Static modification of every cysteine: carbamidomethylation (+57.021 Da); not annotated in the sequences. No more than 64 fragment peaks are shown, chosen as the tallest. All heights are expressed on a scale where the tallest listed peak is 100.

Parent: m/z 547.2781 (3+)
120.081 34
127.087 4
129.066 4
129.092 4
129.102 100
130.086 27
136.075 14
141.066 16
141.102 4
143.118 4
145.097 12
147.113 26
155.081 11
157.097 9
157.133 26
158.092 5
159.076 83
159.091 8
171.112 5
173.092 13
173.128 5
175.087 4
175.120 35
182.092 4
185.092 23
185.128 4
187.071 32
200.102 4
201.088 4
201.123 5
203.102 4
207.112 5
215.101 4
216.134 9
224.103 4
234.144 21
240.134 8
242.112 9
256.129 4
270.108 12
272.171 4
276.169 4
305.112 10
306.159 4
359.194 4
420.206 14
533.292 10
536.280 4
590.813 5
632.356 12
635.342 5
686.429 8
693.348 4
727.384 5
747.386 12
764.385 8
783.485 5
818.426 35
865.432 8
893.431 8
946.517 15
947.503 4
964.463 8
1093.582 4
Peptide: DATTASFKADVLDASK
Estimated probability: 99%
Modified residues: none | Chemical formula: C70H114N18O27 | Monoisotopic mass: 1638.8101 Da | Precursor error: +1.5 ppm | Bonds covered: 11 of 15 | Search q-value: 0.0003 | Neutral mass: 1638.812 Da
Assigned peaks: y1-H2O+ 129.102, a2+ 159.076, y8+ 818.426, imm F 120.081, b2+ 187.071, y1-NH3+ 130.086, y1+ 147.113, TT-H2O internal 185.092, y2+ 234.144, y9+ 946.517, y4+ 420.206, AT internal 173.092, y6+ 632.356, y7+ 747.386, AT-CO internal 145.097, b3-H2O+ 270.108, AT-H2O internal 155.081, y5+ 533.292, y2-H2O+ 216.134, b9+ 893.431, y11++ 590.813, y14++ 727.384, DV internal 215.101, TT internal 203.102, FK internal 276.169, y10+ 1093.582

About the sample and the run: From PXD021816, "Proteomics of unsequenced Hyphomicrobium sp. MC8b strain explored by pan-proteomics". Biological source: Hyphomicrobium sp. MC8b. Conditions of this sample: strain: MC8b; material: cells; medium: mineral minimal medium; time: exponential phase; genome: PRJEB40967. Proteolysis was carried out with trypsin. The instrument used was Q Exactive HF.